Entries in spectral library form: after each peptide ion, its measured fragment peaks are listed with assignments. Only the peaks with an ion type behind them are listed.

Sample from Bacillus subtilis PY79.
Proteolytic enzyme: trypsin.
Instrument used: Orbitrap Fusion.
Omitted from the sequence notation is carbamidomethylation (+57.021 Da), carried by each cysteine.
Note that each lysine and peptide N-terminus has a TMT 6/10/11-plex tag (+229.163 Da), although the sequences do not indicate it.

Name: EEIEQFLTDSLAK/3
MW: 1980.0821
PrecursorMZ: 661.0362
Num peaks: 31
101.071 4 immonium Q
102.055 7 immonium E
120.081 40 immonium F
173.129 4 internal SL-CO
197.129 4 internal LT-H2O
201.124 4 internal SL
215.140 6 internal LT
217.083 5 internal TD
230.171 41 intact tag
240.099 4 internal EQ-H2O
258.109 4 internal EQ
359.214 5 b1+
376.277 67 y1+
447.314 82 y2+
488.257 25 b2+
560.398 17 y3+
573.347 5 a3+
601.341 34 b3+
647.431 20 y4+
702.388 6 a4+
730.384 55 b4+
762.458 16 y5+
830.448 14 a5+
845.495 4 y6-H2O+
858.443 100 b5+
863.505 19 y6+
977.516 11 a6+
988.493 4 b6-NH3+
1005.512 43 b6+
1118.596 6 b7+
1403.691 3 b10-H2O+
P(correct): 0.99

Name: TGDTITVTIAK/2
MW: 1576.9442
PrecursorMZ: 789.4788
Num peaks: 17
230.171 100 intact tag
331.219 5 b1+
376.277 79 y1+
447.314 9 y2+
503.268 23 b3+
560.399 6 y3+
604.316 11 b4+
661.446 8 y4+
689.405 7 a5+
717.399 8 b5+
800.438 6 b6-H2O+
818.448 12 b6+
861.562 10 y6+
899.505 4 b7-H2O+
917.516 7 b7+
1000.553 6 b8-H2O+
1018.564 5 b8+
P(correct): 0.99